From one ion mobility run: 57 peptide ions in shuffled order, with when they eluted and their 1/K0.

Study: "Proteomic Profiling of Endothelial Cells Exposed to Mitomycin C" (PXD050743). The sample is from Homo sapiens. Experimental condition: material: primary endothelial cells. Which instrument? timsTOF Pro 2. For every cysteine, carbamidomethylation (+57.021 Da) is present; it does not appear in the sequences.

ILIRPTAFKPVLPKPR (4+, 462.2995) RT 32.3 min; 1/K0 = 0.846
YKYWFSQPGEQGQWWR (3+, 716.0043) RT 44.5 min; 1/K0 = 0.884
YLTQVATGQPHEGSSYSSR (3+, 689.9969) RT 14.1 min; 1/K0 = 0.882
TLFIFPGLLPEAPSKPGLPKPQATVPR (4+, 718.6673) RT 56.4 min; 1/K0 = 1.043
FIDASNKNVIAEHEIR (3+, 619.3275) RT 20.0 min; 1/K0 = 0.929
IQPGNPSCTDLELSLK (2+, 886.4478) RT 34.8 min; 1/K0 = 1.117
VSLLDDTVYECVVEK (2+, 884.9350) RT 46.8 min; 1/K0 = 1.119
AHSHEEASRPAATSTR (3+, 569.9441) RT 5.3 min; 1/K0 = 0.842
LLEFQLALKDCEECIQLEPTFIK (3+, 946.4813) RT 58.9 min; 1/K0 = 1.122
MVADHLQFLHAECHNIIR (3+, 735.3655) RT 31.4 min; 1/K0 = 0.986
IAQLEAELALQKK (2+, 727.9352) RT 27.5 min; 1/K0 = 1.072
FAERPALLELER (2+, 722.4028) RT 32.2 min; 1/K0 = 1.032
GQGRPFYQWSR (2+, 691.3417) RT 19.4 min; 1/K0 = 0.983
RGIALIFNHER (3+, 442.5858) RT 21.6 min; 1/K0 = 0.771
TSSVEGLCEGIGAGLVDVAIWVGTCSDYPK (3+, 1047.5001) RT 63.2 min; 1/K0 = 1.244
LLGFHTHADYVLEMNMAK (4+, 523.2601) RT 41.7 min; 1/K0 = 0.837
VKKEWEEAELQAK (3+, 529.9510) RT 12.6 min; 1/K0 = 0.853
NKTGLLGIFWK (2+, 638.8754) RT 49.7 min; 1/K0 = 0.963
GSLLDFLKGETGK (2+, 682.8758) RT 50.0 min; 1/K0 = 1.016
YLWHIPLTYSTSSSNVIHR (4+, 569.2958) RT 43.3 min; 1/K0 = 0.856
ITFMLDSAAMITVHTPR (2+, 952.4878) RT 52.4 min; 1/K0 = 1.268
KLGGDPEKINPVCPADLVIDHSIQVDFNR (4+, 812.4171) RT 48.7 min; 1/K0 = 1.049
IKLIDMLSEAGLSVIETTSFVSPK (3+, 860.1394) RT 63.9 min; 1/K0 = 1.141
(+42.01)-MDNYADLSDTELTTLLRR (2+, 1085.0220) RT 57.9 min; 1/K0 = 1.294
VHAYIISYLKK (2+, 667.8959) RT 23.4 min; 1/K0 = 1.007
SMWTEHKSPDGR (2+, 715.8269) RT 8.9 min; 1/K0 = 0.973
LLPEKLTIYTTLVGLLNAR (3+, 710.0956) RT 62.0 min; 1/K0 = 1.012
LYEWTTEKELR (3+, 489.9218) RT 22.8 min; 1/K0 = 0.803
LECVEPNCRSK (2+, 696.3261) RT 9.4 min; 1/K0 = 1.014
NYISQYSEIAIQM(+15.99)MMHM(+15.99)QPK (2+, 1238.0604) RT 51.5 min; 1/K0 = 1.417
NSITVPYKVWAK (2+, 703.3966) RT 30.3 min; 1/K0 = 1.041
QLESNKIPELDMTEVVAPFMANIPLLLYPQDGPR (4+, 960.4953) RT 63.9 min; 1/K0 = 1.137
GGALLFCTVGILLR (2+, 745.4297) RT 62.0 min; 1/K0 = 1.035
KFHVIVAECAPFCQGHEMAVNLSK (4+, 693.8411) RT 35.3 min; 1/K0 = 0.978
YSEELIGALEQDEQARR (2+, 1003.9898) RT 32.8 min; 1/K0 = 1.229
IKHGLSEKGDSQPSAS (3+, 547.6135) RT 6.5 min; 1/K0 = 0.793
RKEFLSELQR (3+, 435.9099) RT 15.4 min; 1/K0 = 0.786
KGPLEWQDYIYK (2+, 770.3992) RT 38.1 min; 1/K0 = 1.044
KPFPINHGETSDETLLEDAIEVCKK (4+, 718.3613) RT 37.8 min; 1/K0 = 0.990
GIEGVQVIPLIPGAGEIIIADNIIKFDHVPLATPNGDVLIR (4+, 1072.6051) RT 63.4 min; 1/K0 = 1.273
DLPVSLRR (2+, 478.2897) RT 19.2 min; 1/K0 = 0.832
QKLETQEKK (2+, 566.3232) RT 6.3 min; 1/K0 = 0.880
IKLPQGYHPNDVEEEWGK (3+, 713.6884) RT 27.5 min; 1/K0 = 0.902
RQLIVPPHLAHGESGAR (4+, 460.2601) RT 15.0 min; 1/K0 = 0.845
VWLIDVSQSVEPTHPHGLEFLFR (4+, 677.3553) RT 58.9 min; 1/K0 = 0.906
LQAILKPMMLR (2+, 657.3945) RT 37.3 min; 1/K0 = 1.018
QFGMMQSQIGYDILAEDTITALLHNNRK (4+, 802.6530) RT 61.0 min; 1/K0 = 1.008
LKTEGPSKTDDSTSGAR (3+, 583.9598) RT 6.3 min; 1/K0 = 0.855
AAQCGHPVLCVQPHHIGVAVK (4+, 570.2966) RT 20.3 min; 1/K0 = 0.919
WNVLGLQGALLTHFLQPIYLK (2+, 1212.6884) RT 63.5 min; 1/K0 = 1.443
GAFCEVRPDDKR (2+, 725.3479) RT 9.5 min; 1/K0 = 1.019
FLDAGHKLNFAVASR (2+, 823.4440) RT 28.4 min; 1/K0 = 1.104
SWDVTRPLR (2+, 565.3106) RT 21.8 min; 1/K0 = 0.900
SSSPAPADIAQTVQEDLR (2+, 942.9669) RT 44.5 min; 1/K0 = 1.146
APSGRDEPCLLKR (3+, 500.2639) RT 11.0 min; 1/K0 = 0.793
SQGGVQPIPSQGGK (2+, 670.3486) RT 10.9 min; 1/K0 = 0.939
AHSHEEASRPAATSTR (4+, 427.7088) RT 5.3 min; 1/K0 = 0.824